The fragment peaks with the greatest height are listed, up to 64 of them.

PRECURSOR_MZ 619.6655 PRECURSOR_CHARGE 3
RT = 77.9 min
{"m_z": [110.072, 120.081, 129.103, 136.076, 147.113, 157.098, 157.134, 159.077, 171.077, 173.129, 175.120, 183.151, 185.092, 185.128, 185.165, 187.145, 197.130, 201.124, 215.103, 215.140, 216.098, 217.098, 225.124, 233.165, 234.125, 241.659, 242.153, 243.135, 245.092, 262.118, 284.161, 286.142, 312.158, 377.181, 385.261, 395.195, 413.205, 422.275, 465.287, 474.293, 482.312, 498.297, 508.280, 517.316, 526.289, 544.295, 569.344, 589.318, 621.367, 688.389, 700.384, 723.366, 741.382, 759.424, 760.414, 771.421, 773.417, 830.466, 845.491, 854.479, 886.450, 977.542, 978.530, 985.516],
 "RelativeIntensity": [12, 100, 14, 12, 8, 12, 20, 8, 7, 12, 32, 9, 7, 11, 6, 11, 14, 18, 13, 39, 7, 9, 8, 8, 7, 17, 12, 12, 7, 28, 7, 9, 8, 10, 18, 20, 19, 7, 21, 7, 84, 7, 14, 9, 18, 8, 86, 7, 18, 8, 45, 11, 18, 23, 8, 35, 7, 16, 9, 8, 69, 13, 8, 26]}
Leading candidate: ELSTIQSLVDAMSPPIR
Estimated confidence: 0.99
Modifications: none; Monoisotopic mass: 1855.9713 Da; Precursor mass error: +1.8 ppm; Backbone bonds with an ion: 10 of 16
Annotated peaks:
| m/z | ion |
|---|---|
| 157.098 | int SP-CO |
| 173.129 | int LS-CO |
| 175.120 | y1 |
| 185.092 | int SP |
| 201.124 | int LS |
| 215.103 | int VD |
| 215.140 | a2 |
| 216.098 | int QS |
| 225.124 | b2-H2O |
| 241.659 | y4^2 |
| 242.153 | int IQ |
| 243.135 | b2 |
| 286.142 | int VDA |
| 312.158 | b3-H2O |
| 385.261 | y3 |
| 413.205 | b4-H2O |
| 465.287 | y4-NH3 |
| 482.312 | y4 |
| 526.289 | b5-H2O |
| 544.295 | b5 |
| 569.344 | y5 |
| 700.384 | y6 |
| 741.382 | b7-H2O |
| 771.421 | y7 |
| 886.450 | y8 |
| 985.516 | y9 |

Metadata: Digestion: trypsin. The method of fragmentation was HCD.